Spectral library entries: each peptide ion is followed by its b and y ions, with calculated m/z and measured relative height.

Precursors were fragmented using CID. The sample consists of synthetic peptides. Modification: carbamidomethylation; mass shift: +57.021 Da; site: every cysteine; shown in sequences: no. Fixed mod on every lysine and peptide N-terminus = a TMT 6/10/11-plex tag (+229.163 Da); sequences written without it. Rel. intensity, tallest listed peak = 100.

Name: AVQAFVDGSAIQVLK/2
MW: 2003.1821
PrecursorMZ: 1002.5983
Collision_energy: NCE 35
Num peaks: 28
301.207 8 b1
376.276 19 y1
400.276 15 b2
489.360 21 y2
528.334 28 b3
588.428 11 y3
599.371 26 b4
716.487 19 y4
746.440 42 b5
829.571 16 y5
845.508 28 b6
900.608 14 y6
960.535 100 b7
987.640 5 y7
1017.557 6 b8
1044.661 83 y8
1104.589 12 b9
1159.688 35 y9
1175.626 14 b10
1258.757 23 y10
1288.710 17 b11
1405.825 22 y11
1416.768 13 b12
1476.862 15 y12
1515.837 12 b13
1604.921 8 y13
1628.921 11 b14
1703.989 6 y14

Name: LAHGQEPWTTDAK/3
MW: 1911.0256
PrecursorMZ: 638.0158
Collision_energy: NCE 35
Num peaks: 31
276.179 4 b3++
304.690 3 b4++
343.254 3 b1
368.719 28 b5++
376.276 24 y1
414.291 10 b2
433.240 80 b6++
447.313 57 y2
475.761 2 y6++
481.766 27 b7++
524.287 55 y7++
551.350 27 b3
562.340 50 y3
574.806 26 b8++
608.372 11 b4
625.330 26 b9++
652.838 1 y9++
663.387 67 y4
675.854 7 b10++
681.349 4 y10++
733.367 61 b11++
736.430 18 b5
749.878 2 y11++
764.435 67 y5
768.886 20 b12++
785.397 1 y12++
865.473 100 b6
950.514 10 y6
1047.567 29 y7
1148.605 2 b8
1176.610 2 y8

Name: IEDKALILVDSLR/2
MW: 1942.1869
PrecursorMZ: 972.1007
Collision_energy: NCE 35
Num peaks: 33
343.254 4 b1
375.235 34 y3
472.297 6 b2
490.262 5 y4
500.314 1 y9++
564.855 3 b6++
587.324 37 b3
589.330 4 y5
621.397 15 b7++
677.939 17 b8++
678.942 100 y10++
702.414 23 y6
727.473 7 b9++
736.456 18 y11++
784.987 12 b10++
800.977 7 y12++
815.499 19 y7
828.503 5 b11++
885.045 14 b12++
928.583 25 y8
944.582 62 b4
999.620 9 y9
1015.619 6 b5
1128.703 11 b6
1241.787 18 b7
1354.871 9 b8
1356.878 43 y10
1453.939 10 b9
1471.905 7 y11
1568.966 56 b10
1600.947 13 y12
1655.998 3 b11
1769.083 6 b12

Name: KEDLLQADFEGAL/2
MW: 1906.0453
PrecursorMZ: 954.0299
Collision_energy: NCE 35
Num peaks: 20
536.271 1 y5
587.428 3 b1
593.366 18 b6++
628.884 12 b7++
686.398 78 b8++
716.471 4 b2
722.336 13 y7
759.932 27 b9++
824.453 46 b10++
831.498 32 b3
850.394 2 y8
852.964 72 b11++
888.483 100 b12++
944.582 4 b4
1057.666 13 b5
1076.562 2 y10
1185.724 10 b6
1256.761 6 b7
1371.788 8 b8
1518.857 2 b9

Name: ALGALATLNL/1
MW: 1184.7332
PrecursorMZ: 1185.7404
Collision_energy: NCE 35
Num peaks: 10
414.291 6 b2
471.313 11 b3
542.350 30 b4
644.398 1 y6
655.434 44 b5
726.471 60 b6
827.519 65 b7
885.540 4 y9
940.603 39 b8
1054.646 100 b9

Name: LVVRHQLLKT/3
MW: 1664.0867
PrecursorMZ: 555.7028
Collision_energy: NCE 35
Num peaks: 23
239.165 3 y2++
343.254 20 b1
349.250 29 b4++
416.279 3 y5++
417.779 20 b5++
442.323 23 b2
477.323 49 y2
481.809 34 b6++
484.808 34 y6++
538.351 31 b7++
541.391 100 b3
562.859 6 y7++
590.407 31 y3
594.893 14 b8++
612.393 20 y8++
661.927 74 y9++
697.492 23 b4
703.492 46 y4
773.521 20 b9++
831.550 11 y5
834.551 6 b5
962.610 3 b6
968.609 14 y6

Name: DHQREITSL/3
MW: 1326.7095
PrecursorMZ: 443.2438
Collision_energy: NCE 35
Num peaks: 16
132.102 6 y1
219.134 24 y2
241.632 3 b2++
305.661 3 b3++
320.182 4 y3
345.197 10 b1
383.712 6 b4++
423.738 4 y7++
448.233 4 b5++
482.256 6 b2
492.267 5 y8++
504.775 28 b6++
555.299 58 b7++
598.815 100 b8++
718.409 2 y6
846.468 2 y7